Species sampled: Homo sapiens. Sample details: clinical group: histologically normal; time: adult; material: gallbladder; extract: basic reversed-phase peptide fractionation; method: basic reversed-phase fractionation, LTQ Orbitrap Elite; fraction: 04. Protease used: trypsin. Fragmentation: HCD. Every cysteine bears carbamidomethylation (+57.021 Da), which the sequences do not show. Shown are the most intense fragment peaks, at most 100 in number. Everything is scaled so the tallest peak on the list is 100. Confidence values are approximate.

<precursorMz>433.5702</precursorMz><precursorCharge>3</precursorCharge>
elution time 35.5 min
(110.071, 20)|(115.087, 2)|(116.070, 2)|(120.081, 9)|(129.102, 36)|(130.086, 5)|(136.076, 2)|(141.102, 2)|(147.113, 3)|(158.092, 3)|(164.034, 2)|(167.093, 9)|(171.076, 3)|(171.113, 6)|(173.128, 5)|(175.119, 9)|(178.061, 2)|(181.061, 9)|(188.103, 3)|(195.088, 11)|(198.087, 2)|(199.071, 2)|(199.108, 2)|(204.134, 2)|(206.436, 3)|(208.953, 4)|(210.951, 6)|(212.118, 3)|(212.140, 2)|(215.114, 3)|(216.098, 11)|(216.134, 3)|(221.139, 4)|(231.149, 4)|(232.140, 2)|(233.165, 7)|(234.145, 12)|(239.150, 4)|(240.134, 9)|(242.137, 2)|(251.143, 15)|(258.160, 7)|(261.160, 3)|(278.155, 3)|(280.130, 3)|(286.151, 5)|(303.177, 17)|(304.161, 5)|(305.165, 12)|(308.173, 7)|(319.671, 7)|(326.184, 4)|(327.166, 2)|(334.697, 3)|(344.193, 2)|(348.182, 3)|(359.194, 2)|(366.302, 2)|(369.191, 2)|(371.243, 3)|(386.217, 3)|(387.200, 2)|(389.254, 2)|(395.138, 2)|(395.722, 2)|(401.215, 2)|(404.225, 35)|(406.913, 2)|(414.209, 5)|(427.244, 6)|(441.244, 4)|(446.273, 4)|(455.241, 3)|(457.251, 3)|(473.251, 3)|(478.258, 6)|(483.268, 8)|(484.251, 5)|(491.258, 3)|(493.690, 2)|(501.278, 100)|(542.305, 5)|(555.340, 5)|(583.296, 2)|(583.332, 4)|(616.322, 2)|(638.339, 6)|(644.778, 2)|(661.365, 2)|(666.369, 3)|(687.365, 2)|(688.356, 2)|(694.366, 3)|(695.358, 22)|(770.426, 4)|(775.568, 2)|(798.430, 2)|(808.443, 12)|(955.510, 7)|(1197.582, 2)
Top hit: SQKFLGHPTAGR, probability 0.99
Matched intensity: 64%; From protein: KN motif and ankyrin repeat domain-containing protein 2 (KANK2, Q63ZY3); Observed mass: 1297.689 Da; Residues the ladder does not order: S1-Q2
Marked peaks:
  175.119 y1
  232.140 y2
  303.177 y3
  404.225 y4
  501.278 y5
  251.143 y5(2+)
  638.339 y6
  319.671 y6(2+)
  695.358 y7
  348.182 y7(2+)
  808.443 y8
  955.510 y9
  478.258 y9(2+)
  542.305 y10(2+)
  216.098 b2
  344.193 b3
  491.258 b4
  661.365 b6
  798.430 b7
  158.092 y1-17
  215.114 y2-17
  286.151 y3-17
  386.217 y4-18
  387.200 y4-17
  483.268 y5-18
  484.251 y5-17
  242.137 y5-18(2+)
  395.722 y8-18(2+)
  198.087 b2-18
  199.071 b2-17
  326.184 b3-18
  327.166 b3-17
  473.251 b4-18
  188.103 a2
  770.426 a7
  167.093 internal GH-28
  171.113 internal LG
  195.088 internal GH
  199.108 internal PT
  233.165 internal FL-28
  261.160 internal FL
  308.173 internal LGH
  389.254 internal KFL
  446.273 internal KFLG
  455.241 internal FLGH
  110.071 immonium H
  120.081 immonium F